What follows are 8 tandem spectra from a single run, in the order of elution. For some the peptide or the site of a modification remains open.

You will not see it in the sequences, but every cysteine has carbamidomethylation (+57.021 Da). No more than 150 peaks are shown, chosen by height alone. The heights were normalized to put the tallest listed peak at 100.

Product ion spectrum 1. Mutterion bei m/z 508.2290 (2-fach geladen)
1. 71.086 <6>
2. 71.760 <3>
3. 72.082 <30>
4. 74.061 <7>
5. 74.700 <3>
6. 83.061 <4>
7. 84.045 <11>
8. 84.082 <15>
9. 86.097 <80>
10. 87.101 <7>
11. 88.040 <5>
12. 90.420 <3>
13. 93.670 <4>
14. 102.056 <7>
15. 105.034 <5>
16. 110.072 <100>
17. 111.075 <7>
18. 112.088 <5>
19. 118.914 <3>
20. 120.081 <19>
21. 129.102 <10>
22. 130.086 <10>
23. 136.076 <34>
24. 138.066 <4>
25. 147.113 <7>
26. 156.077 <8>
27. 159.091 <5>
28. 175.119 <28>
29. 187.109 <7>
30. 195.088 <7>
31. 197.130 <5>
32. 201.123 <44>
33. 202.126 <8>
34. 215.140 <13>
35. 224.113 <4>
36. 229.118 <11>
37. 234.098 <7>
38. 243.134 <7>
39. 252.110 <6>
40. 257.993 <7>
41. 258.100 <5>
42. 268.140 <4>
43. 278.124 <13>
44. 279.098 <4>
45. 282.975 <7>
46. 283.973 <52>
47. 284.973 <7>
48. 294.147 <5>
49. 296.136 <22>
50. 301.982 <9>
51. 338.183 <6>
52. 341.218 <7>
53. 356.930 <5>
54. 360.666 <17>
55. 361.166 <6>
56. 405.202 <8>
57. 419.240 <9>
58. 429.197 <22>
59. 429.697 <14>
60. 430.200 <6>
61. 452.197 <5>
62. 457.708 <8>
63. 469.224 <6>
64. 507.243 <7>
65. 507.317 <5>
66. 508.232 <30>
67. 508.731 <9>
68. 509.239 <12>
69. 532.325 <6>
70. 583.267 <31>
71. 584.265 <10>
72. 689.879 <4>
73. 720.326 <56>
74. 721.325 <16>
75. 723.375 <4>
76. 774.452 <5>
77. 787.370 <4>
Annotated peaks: 74.061 is a1, 110.072 is imm. H, 111.075 is imm. H isotope, 112.088 is imm. R-NH3, 136.076 is imm. Y, 175.119 is y1, 195.088 is GH internal, 224.113 is HN-CO internal, 252.110 is HN internal, 268.140 is a3, 278.124 is b3-H2O, 296.136 is b3, 338.183 is y2, 360.666 is y5^2+, 361.166 is y5^2+ isotope, 429.197 is y6^2+, 429.697 is y6^2+ isotope, 430.200 is y6^2+ 2nd isotope, 452.197 is y3-NH3, 457.708 is y7^2+, 469.224 is y3, 508.232 is p^2+, 508.731 is p^2+ isotope, 583.267 is y4, 584.265 is y4 isotope, 720.326 is y5, 721.325 is y5 isotope
Rank 1: TGHHNMYR
ID confidence: high

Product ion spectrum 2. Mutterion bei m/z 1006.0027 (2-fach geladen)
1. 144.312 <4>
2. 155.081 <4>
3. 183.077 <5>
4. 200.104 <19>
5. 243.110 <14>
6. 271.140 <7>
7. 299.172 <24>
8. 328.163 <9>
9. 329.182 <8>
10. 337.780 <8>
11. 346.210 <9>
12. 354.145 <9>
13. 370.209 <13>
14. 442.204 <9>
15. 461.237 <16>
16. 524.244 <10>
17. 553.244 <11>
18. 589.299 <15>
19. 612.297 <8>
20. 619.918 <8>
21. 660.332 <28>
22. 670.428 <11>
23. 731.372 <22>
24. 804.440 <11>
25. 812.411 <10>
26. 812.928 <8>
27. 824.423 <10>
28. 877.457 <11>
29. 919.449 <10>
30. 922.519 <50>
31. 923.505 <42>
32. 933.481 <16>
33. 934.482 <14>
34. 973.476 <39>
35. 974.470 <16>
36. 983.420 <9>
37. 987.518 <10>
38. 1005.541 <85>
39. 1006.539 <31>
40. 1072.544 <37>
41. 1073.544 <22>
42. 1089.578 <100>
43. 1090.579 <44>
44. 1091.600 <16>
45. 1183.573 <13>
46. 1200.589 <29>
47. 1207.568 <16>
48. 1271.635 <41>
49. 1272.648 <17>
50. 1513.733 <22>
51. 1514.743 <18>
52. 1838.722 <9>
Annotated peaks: 200.104 is AQ internal, 243.110 is QN internal, 271.140 is AQA internal, 299.172 is b3, 328.163 is QAQ internal, 329.182 is y3-NH3, 346.210 is y3, 370.209 is b4, 442.204 is QAQN internal, 461.237 is y4, 589.299 is y5, 660.332 is y6, 731.372 is y7, 973.476 is y9, 1072.544 is y10, 1073.544 is y10 isotope, 1183.573 is y11-NH3, 1200.589 is y11, 1271.635 is y12, 1272.648 is y12 isotope, 1513.733 is y14, 1514.743 is y14 isotope
Rank 1: VAQAQNQAQVNQAAQDQAK
ID confidence: high

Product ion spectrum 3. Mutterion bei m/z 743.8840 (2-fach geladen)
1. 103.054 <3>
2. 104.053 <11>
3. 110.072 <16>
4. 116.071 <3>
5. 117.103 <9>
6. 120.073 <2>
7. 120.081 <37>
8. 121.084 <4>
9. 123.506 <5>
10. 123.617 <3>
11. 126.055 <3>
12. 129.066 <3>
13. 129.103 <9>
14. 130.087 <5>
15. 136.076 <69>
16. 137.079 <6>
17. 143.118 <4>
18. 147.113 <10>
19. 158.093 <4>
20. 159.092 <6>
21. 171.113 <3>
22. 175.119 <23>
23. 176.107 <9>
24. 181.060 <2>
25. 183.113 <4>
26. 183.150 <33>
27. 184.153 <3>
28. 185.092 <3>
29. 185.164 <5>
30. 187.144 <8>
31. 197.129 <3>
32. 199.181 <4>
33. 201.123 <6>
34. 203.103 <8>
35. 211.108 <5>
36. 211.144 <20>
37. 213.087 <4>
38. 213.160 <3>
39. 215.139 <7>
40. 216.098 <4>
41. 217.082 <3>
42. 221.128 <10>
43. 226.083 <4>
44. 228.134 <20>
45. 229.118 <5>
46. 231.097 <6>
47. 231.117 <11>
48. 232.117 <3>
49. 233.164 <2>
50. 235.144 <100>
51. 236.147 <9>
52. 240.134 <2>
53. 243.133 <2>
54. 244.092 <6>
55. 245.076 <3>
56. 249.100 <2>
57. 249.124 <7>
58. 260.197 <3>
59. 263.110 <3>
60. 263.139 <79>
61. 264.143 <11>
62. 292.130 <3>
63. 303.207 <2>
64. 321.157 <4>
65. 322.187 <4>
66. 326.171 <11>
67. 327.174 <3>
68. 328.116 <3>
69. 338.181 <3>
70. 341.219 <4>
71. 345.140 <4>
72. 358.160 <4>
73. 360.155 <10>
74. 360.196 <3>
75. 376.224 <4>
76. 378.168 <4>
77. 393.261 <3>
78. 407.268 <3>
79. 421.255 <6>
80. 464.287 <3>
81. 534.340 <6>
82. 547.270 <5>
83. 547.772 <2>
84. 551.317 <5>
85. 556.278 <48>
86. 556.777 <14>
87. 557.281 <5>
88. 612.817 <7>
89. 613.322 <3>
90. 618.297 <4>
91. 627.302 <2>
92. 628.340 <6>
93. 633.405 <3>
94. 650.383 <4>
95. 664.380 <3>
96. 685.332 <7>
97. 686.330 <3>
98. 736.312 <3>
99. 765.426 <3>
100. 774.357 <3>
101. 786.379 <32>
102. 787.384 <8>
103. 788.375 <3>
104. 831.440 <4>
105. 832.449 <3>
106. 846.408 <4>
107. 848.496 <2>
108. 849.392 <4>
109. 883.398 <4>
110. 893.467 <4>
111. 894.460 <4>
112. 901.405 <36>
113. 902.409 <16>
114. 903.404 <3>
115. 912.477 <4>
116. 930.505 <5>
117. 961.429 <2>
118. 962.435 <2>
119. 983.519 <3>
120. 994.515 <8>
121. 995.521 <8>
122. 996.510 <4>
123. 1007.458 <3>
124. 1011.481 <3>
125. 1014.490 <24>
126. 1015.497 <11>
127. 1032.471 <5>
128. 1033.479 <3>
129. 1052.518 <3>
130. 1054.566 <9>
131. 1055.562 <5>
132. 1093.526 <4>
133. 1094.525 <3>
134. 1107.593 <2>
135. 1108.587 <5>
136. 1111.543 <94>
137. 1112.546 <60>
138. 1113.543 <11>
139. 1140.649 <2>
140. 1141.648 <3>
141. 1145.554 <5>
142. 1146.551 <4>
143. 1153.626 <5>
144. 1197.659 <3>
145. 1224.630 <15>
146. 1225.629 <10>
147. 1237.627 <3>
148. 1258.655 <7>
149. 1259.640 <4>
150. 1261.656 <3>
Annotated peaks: 120.081 is imm. F, 121.084 is imm. F isotope, 136.076 is imm. Y, 137.079 is imm. Y isotope, 158.093 is y1-NH3, 175.119 is y1, 183.150 is LP-CO internal, 184.153 is LP-CO internal isotope, 185.164 is VL-CO internal, 201.123 is LD-CO internal, 203.103 is TE-CO internal, 211.144 is LP internal, 213.087 is TE-H2O internal, 213.160 is VL internal, 217.082 is DT internal, 229.118 is LD internal, 231.097 is TE internal, 235.144 is a2, 236.147 is a2 isotope, 263.139 is b2, 264.143 is b2 isotope, 321.157 is y2-NH3, 326.171 is PLD internal, 327.174 is PLD internal isotope, 338.181 is y2, 376.224 is b3, 547.270 is y9-H2O^2+, 547.772 is y9-H2O^2+ isotope, 612.817 is y10^2+, 613.322 is y10^2+ isotope, 627.302 is PLDTEA internal, 685.332 is y5, 686.330 is y5 isotope, 786.379 is y6, 787.384 is y6 isotope, 883.398 is y7-H2O, 901.405 is y7, 902.409 is y7 isotope, 1014.490 is y8, 1015.497 is y8 isotope, 1093.526 is y9-H2O, 1094.525 is y9-H2O isotope, 1111.543 is y9, 1112.546 is y9 isotope, 1113.543 is y9 2nd isotope, 1224.630 is y10, 1225.629 is y10 isotope
Rank 1: YVLPLDTEAFYR
ID confidence: high

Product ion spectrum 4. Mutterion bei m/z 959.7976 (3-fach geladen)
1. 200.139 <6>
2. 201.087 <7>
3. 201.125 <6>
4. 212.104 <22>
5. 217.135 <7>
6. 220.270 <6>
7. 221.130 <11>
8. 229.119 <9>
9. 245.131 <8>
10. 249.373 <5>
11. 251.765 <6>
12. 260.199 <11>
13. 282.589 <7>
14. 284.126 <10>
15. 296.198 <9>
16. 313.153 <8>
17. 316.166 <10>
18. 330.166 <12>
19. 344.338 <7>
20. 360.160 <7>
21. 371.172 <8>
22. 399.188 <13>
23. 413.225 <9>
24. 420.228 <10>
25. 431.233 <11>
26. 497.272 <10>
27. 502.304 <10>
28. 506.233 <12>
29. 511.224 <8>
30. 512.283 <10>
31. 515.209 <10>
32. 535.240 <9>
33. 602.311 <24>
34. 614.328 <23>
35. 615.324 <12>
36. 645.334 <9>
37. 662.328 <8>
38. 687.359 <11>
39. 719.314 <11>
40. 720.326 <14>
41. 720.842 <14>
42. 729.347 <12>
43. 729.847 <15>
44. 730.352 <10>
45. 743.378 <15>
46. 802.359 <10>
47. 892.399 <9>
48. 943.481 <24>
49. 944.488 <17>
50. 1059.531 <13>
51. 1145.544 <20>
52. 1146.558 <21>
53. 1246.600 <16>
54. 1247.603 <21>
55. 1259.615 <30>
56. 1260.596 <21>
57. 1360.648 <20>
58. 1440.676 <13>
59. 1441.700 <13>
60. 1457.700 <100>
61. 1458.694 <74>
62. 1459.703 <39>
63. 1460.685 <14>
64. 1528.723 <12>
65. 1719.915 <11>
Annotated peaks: 313.153 is PNT internal, 316.166 is b3-H2O, 330.166 is SLE internal, 371.172 is PSW internal, 413.225 is b4-H2O, 431.233 is b4, 512.283 is b5-H2O, 515.209 is PNTSD internal, 614.328 is y4, 719.314 is PSWYGQ internal, 720.842 is y12-NH3^2+, 729.347 is y12^2+, 729.847 is y12^2+ isotope, 730.352 is PVPSWY internal, 743.378 is y5, 943.481 is y7, 944.488 is y7 isotope, 1145.544 is y9, 1246.600 is y10, 1247.603 is y10 isotope, 1360.648 is y11, 1440.676 is y12-NH3, 1457.700 is y12, 1458.694 is y12 isotope, 1459.703 is y12 2nd isotope, 1528.723 is y13
Rank 1: VSFPVPSWYGQTAPNTSDSLEYYLR
ID confidence: fairly high

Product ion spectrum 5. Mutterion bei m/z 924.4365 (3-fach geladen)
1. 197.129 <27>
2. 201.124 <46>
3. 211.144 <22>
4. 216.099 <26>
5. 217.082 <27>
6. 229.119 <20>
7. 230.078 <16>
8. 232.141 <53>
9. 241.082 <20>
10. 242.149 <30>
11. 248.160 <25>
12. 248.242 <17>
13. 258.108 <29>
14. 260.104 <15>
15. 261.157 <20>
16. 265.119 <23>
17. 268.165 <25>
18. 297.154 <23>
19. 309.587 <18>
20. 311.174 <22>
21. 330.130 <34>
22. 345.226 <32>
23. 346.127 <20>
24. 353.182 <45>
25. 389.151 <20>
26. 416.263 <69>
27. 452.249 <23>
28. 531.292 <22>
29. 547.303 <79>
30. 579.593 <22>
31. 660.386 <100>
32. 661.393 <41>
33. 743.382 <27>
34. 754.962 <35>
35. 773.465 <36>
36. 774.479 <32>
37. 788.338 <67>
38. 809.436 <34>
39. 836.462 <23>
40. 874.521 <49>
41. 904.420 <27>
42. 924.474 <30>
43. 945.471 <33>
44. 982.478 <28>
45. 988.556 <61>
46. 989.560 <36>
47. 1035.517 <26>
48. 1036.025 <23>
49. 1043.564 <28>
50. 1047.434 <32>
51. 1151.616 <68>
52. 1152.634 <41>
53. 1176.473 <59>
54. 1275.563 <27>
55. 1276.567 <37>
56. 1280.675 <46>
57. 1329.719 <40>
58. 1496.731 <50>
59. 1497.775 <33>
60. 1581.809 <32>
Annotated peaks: 201.124 is EV-CO internal, 216.099 is NT internal, 217.082 is SE internal, 229.119 is EV internal, 232.141 is y2, 242.149 is AIG internal, 258.108 is QE internal, 260.104 is MQ internal, 345.226 is y3, 346.127 is SEE internal, 389.151 is EMQ internal, 416.263 is y4, 547.303 is y5, 660.386 is y6, 661.393 is y6 isotope, 773.465 is y7, 788.338 is b7, 874.521 is y8, 988.556 is y9, 989.560 is y9 isotope, 1047.434 is b9, 1151.616 is y10, 1176.473 is b10, 1275.563 is b11, 1276.567 is b11 isotope, 1280.675 is y11, 1496.731 is y13
Rank 1: KNEETGEMQEVSEEYNTILMAIGR
ID confidence: high

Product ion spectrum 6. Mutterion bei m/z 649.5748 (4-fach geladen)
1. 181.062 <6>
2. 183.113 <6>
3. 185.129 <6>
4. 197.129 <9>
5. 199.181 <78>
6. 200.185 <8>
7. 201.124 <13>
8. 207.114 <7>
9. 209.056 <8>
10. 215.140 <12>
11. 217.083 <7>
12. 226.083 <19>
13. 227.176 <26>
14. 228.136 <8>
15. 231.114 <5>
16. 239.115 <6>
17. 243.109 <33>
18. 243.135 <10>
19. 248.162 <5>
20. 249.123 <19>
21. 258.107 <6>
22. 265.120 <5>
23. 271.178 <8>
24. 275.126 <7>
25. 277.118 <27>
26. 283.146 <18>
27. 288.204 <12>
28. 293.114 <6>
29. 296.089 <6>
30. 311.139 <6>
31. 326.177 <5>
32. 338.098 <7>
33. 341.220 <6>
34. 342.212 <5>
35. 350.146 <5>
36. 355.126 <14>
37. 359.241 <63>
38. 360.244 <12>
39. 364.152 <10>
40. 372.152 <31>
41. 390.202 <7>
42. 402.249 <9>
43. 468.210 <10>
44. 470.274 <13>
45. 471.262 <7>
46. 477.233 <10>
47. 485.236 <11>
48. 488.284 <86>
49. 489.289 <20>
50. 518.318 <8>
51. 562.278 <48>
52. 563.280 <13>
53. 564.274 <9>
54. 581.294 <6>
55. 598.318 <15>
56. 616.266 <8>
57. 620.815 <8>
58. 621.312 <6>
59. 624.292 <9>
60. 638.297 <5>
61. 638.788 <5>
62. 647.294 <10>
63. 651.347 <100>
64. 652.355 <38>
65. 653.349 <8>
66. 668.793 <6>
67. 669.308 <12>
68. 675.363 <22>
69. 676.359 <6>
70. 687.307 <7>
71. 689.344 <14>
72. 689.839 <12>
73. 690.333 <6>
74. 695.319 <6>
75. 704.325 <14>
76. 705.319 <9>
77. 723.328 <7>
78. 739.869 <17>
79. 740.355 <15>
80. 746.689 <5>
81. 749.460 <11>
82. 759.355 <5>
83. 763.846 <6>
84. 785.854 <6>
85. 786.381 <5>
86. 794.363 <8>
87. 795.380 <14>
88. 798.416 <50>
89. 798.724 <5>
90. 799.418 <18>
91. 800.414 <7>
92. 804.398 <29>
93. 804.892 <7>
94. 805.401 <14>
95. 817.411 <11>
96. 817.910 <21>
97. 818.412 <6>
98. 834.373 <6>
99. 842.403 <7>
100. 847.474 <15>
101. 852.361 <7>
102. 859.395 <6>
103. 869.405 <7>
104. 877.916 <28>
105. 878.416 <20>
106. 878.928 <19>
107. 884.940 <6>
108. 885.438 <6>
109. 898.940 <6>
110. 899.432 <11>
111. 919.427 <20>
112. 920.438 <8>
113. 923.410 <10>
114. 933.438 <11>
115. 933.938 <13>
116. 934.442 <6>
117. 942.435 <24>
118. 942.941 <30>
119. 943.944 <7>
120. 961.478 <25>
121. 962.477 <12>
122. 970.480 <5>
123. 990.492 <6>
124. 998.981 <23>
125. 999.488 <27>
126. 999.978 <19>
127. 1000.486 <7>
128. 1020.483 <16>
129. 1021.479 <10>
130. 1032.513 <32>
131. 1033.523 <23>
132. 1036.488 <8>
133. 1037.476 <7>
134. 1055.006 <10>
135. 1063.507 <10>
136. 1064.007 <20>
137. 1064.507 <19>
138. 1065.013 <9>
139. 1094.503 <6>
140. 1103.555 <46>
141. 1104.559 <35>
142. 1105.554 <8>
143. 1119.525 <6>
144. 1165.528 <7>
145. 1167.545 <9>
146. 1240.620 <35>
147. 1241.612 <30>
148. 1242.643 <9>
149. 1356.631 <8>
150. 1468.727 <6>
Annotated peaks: no ion series assigned
Rank 1: no peptide assigned
A peptide near this m/z would explain some peaks: LLNQELEFETHHAAYFYEAIR (4+), giving 227.176 is b2, 288.204 is y2, 341.220 is b3, 359.241 is y3, 488.284 is y4, 598.318 is b5, 651.347 is y5, 798.416 is y6, 961.478 is y7, 1032.513 is y8, 1103.555 is y9

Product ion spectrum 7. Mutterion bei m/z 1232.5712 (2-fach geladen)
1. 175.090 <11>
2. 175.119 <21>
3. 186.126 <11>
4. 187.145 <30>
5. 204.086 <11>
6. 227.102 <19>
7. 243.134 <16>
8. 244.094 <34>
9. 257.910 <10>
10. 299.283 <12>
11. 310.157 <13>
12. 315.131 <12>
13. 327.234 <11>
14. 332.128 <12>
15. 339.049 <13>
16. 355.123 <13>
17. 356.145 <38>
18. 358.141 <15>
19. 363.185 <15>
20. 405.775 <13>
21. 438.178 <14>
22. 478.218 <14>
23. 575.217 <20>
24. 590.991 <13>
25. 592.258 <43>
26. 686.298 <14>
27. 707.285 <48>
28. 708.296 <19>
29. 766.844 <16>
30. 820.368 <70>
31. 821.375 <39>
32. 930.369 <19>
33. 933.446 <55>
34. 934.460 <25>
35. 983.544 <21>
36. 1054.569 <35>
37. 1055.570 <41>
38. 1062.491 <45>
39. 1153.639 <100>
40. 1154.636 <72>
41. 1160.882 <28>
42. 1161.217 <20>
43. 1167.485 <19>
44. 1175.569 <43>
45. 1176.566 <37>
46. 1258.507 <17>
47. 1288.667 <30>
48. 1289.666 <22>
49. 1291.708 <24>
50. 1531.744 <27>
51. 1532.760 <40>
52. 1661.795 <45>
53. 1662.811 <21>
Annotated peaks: no ion series assigned
Rank 1: no reliable match

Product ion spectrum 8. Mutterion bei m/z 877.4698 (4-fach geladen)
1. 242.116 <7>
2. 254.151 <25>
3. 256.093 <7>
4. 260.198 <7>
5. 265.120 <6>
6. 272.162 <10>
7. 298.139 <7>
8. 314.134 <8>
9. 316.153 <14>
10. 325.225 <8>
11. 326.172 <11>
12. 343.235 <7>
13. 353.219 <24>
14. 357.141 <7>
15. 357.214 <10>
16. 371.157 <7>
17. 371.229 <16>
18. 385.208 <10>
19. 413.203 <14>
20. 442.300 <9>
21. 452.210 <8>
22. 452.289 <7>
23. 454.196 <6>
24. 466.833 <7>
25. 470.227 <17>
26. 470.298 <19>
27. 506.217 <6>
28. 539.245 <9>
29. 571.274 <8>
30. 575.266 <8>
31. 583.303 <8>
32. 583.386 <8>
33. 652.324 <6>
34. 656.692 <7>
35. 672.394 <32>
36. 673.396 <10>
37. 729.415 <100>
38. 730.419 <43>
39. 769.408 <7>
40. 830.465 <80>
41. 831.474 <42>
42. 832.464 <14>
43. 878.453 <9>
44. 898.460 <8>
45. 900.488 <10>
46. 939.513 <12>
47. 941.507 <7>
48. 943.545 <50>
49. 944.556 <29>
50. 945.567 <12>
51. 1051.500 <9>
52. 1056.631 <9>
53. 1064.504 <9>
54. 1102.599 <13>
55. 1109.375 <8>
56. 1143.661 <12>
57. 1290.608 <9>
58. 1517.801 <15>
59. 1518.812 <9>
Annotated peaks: 242.116 is SGP internal, 254.151 is b3-H2O, 260.198 is y2, 265.120 is TY internal, 272.162 is b3, 298.139 is IDS-H2O internal, 314.134 is PTD internal, 316.153 is IDS internal, 326.172 is PID internal, 343.235 is a4, 353.219 is b4-H2O, 357.214 is ASVV internal, 371.157 is GPTD internal, 371.229 is b4, 385.208 is VIDG internal, 413.203 is PIDS internal, 442.300 is a5, 452.289 is b5-H2O, 470.298 is b5, 583.386 is b6, 672.394 is y6, 673.396 is y6 isotope, 729.415 is y7, 730.419 is y7 isotope, 830.465 is y8, 831.474 is y8 isotope, 900.488 is y18-NH3^2+, 939.513 is b10-H2O, 943.545 is y9, 944.556 is y9 isotope, 945.567 is y9 2nd isotope, 1056.631 is y10, 1143.661 is y11, 1517.801 is y15, 1518.812 is y15 isotope
Rank 1: LASVVIDGTTYTSGPIDSIVDTGTSLLTGPTDVIK
ID confidence: fairly high

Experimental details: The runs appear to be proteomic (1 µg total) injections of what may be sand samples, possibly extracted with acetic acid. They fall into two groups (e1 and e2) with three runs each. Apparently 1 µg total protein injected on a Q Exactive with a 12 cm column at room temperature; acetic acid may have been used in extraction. The sample was digested using trypsin. Fragmentation was carried out by HCD.